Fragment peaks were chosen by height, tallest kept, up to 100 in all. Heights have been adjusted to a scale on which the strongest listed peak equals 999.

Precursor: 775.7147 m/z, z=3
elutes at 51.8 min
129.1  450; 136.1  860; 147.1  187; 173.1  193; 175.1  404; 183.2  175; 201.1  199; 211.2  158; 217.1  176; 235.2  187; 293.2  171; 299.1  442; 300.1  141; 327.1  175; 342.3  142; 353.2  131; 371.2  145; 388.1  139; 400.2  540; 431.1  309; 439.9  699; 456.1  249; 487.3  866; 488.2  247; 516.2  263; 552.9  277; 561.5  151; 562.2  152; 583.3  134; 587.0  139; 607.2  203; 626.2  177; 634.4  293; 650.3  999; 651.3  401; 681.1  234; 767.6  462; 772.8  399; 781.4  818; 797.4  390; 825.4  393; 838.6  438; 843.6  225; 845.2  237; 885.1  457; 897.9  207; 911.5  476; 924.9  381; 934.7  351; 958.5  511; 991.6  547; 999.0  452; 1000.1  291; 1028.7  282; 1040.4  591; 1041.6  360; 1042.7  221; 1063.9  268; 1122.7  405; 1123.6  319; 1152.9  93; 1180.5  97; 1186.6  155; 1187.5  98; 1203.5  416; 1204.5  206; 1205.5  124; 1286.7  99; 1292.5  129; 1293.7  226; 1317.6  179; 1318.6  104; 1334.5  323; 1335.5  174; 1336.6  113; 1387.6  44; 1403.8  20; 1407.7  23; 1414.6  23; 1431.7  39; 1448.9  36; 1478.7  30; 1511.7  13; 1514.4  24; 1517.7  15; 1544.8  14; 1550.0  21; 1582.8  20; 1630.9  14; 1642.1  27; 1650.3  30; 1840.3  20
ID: KTGQTPPAPIMYENFYSPQR (very high, 99%)
Elemental formula: C105H157N27O31S
Precursor mass error: -1.6 ppm
Matched intensity: 54%
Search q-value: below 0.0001
Protein match: Proline-serine-threonine phosphatase-interacting protein 2 (Pstpip2, Q99M15)
Protein positions: 273-292
Taxon: Mus musculus
Residues the ladder does not order: K1-T5, P6-A8, P18-Q19
Fragment assignments: imm(Y) (136.1), y1+ (175.1), y3+ (400.2), b9++ (439.9), y4+ (487.3), y4+ isotope (488.2), b5+ (516.2), b11-H2O++ (552.9), b11++ (562.2), b12-H2O++ (634.4), y5+ (650.3), y5+ isotope (651.3), y12++ (772.8), b8+ (781.4), y6+ (797.4), b15++ (838.6), y7+ (911.5), b10+ (991.6), y8+ (1040.4), y8+ isotope (1041.6), b11+ (1122.7), b11+ isotope (1123.6), y9-NH3+ (1186.6), y9-NH3+ isotope (1187.5), y9+ (1203.5), y9+ isotope (1204.5), y10-NH3+ (1317.6), y10-NH3+ isotope (1318.6), y10+ (1334.5), y10+ isotope (1335.5), b13+ (1414.6), b14-NH3+ (1511.7), y12+ (1544.8)

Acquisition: Species sampled: Mus musculus. The protease used was trypsin. Acquired with HCD fragmentation. Low-resolution MS/MS; allow 0.5 m/z on fragment masses.